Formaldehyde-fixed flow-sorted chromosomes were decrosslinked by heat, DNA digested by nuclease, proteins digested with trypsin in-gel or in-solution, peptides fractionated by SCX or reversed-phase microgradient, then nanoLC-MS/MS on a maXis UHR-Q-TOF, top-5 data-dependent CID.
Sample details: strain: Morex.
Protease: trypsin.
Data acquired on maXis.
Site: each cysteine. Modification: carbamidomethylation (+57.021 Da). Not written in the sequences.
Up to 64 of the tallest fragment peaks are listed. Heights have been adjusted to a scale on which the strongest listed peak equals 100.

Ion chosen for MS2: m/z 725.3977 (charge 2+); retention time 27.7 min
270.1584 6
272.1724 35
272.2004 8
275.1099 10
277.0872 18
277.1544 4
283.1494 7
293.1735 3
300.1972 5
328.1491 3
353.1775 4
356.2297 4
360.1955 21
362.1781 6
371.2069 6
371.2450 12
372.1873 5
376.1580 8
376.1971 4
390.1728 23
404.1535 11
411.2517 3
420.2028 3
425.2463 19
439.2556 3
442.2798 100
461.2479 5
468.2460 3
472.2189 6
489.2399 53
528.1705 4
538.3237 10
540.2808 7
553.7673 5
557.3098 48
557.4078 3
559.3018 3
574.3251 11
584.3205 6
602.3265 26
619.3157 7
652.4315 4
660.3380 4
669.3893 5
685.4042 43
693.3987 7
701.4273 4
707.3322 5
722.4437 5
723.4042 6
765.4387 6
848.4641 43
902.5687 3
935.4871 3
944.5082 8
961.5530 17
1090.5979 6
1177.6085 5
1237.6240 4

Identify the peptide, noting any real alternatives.
1) IVM(+15.99)ELYKDAVPR - 99%

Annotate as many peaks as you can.
y4 = 442.2798 | b4 = 489.2399 | y5 = 557.3098 | y6 = 685.4042 | y7 = 848.4641 | y2 = 272.1724 | b5 = 602.3265 | int. M(+15.99)EL = 390.1728 | b3 = 360.1955 | y4-NH3 = 425.2463 | int. M(+15.99)E = 277.0872 | y8 = 961.5530 | y3 = 371.2450 | b5-CH4SO = 538.3237 | int. VM(+15.99)E = 376.1580 | y8-NH3 = 944.5082 | b9^2 = 540.2808 | y10^2 = 619.3157 | p-CH4SO^2 = 693.3987 | b5-H2O = 584.3205 | y9 = 1090.5979 | a4 = 461.2479 | y10 = 1237.6240 | int. LY = 277.1544 | y11-NH3^2 = 660.3380